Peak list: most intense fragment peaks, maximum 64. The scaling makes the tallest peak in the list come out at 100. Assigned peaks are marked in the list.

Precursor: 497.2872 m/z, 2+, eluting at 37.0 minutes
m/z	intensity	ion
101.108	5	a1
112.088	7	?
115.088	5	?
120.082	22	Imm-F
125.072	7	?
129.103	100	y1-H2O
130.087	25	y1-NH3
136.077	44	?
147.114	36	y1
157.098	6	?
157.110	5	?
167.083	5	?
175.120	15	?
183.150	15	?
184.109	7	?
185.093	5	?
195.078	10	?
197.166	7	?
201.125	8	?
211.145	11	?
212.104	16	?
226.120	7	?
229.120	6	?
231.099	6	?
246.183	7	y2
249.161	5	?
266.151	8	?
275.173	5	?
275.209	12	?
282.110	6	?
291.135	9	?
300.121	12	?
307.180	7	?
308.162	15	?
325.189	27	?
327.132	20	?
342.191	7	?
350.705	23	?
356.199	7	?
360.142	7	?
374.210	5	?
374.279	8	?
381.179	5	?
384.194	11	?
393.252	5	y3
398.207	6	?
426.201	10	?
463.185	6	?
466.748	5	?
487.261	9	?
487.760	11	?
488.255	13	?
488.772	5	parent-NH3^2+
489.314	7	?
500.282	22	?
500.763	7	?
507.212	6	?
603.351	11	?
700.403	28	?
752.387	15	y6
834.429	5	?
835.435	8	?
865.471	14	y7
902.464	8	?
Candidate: KLTEEFVK, very high, 99%
Formula: C46H76N10O14; Calculated monoisotopic mass: 992.5542 Da; Precursor mass error: +5.6 ppm; Bond coverage: 5 of 7; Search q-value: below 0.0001; Protein: acetyl-CoA C-acyltransferase (FOX3, Q5AJ90); Location: 44-51
Probable second peptide in the scan: NPIYPSDPNDVKK (3+, m/z 496.26): b2 212.104, y2 275.209, b3 325.189, y3 374.279, b4 488.255, y5 603.351, y6 700.403, y8 902.464

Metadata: Taxonomy: Candida albicans. Conditions of this sample: material: isolated mitochondria; extract: FASP trypsin digest. Proteins were cut into peptides with trypsin. For these measurements the instrument was LTQ Orbitrap Elite and fragmentation was done by HCD.